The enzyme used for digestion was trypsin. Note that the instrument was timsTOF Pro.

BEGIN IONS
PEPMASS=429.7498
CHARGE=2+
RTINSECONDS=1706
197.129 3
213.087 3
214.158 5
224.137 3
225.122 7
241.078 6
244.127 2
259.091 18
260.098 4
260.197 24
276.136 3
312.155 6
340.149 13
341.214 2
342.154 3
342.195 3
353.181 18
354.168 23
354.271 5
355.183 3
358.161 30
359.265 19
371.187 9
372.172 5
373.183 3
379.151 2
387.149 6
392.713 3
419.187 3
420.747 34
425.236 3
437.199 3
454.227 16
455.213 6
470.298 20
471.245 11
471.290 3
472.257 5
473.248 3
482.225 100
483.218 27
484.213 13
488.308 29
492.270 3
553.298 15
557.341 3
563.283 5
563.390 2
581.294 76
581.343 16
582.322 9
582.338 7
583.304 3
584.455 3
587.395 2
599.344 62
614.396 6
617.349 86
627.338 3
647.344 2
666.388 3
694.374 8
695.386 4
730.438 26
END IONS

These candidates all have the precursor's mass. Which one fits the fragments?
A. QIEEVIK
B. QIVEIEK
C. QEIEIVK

QIEEVIK (A). b and y ions matched in the spectrum: 6 for A, 3 for B and 4 for C.

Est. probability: 99%
Fragment assignments: y2 (260.20), y3 (359.27), y4 (488.31), y5 (617.35), y6 (730.44), b3 (371.19), y4-H2O (470.30), y5-H2O (599.34), b2-H2O (224.14), b2-NH3 (225.12), b3-H2O (353.18), b3-NH3 (354.17), b4-H2O (482.23), b5-H2O (581.29), b6-H2O (694.37), a2 (214.16), precursor-H2O^2+ (420.75), int. EE (259.09), int. EEV-H2O (340.15), int. EEV (358.16), int. IEEV (471.25)